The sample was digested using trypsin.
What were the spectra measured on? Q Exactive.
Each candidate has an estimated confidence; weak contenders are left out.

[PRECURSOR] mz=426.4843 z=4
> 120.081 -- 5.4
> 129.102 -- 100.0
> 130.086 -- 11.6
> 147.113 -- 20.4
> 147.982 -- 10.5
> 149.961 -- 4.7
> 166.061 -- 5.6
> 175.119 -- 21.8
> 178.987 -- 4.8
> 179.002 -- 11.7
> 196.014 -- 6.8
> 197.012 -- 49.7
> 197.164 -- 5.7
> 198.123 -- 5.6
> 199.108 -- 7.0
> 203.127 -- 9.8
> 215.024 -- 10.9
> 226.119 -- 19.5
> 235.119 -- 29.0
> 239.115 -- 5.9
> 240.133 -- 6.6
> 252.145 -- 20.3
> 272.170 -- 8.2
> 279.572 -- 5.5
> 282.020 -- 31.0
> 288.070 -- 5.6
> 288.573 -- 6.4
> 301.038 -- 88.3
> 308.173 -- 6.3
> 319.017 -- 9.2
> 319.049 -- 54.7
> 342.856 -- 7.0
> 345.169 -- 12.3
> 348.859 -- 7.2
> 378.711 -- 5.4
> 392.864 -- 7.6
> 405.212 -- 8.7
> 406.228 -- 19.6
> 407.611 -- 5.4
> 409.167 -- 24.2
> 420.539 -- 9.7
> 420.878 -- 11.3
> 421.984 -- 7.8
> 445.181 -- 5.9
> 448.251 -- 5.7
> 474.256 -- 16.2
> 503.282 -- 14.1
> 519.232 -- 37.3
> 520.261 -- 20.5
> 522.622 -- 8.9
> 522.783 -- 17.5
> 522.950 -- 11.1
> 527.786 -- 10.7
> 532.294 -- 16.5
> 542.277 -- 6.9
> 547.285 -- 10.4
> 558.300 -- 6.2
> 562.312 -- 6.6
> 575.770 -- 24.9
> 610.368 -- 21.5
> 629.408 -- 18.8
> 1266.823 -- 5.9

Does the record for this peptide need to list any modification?
Nope.

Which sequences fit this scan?
HPQKPAPHAVHPTGTK, secure, 99%

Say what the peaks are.
129.102: y1-H2O, 130.086: y1-NH3, 147.113: y1, 235.119: b2, 252.145: y5++, 308.173: int(HAV), 345.169: b3-H2O, 348.859: y10+++, 378.711: b7++, 406.228: y4, 421.984: precursor-H2O++++, 474.256: y9++, 503.282: y5, 522.622: y15+++, 522.783: y10++, 532.294: b10++, 558.300: y11++

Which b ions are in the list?
b2, b7 and b10.

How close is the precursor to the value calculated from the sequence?
The error is +1.0 ppm relative to the theoretical m/z of 426.4839.

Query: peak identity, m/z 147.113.
m/z 147.113 = y1; the last residue (K), charge 1+.

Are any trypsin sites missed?
No.